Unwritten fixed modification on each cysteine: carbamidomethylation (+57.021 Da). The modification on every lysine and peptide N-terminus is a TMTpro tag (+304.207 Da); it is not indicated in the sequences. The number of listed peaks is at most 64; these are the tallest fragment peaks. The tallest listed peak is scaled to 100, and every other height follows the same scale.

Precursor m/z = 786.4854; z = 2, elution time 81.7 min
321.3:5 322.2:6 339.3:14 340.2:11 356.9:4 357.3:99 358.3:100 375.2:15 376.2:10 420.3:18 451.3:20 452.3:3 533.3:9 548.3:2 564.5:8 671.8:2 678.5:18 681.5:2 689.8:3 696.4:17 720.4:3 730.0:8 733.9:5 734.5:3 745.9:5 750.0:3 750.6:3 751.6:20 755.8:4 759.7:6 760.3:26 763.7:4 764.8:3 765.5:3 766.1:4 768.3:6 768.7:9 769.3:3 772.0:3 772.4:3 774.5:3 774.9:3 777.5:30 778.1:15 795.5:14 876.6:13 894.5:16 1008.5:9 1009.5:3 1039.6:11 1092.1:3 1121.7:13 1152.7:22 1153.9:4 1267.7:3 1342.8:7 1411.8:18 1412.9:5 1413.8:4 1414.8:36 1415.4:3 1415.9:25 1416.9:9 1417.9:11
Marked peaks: y7 1152.7, y1 451.3, y3 678.5, b1 420.3, b3 696.4, b5 894.5, b4 795.5, b7 1121.7, y5 876.6, y6 1039.6, b6 1008.5, b2 533.3, y2 564.5, y7 isotope 1153.9, b6 isotope 1009.5, y1 isotope 452.3
Potential peptides:
1. DLYVVNLK | confident, 99%
Error: -1.1 ppm | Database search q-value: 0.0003 | Precursor neutral mass: 1570.956 Da | Stretches of unproven order: none

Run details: The sample under study is from Streptomyces formicae. Recorded for this sample: material: whole-cell biomass; medium: SFM agar; time: 5 days growth. Proteolysis: trypsin. Run on Orbitrap Eclipse, fragmented with CID. Fragment tolerance: 0.5 m/z.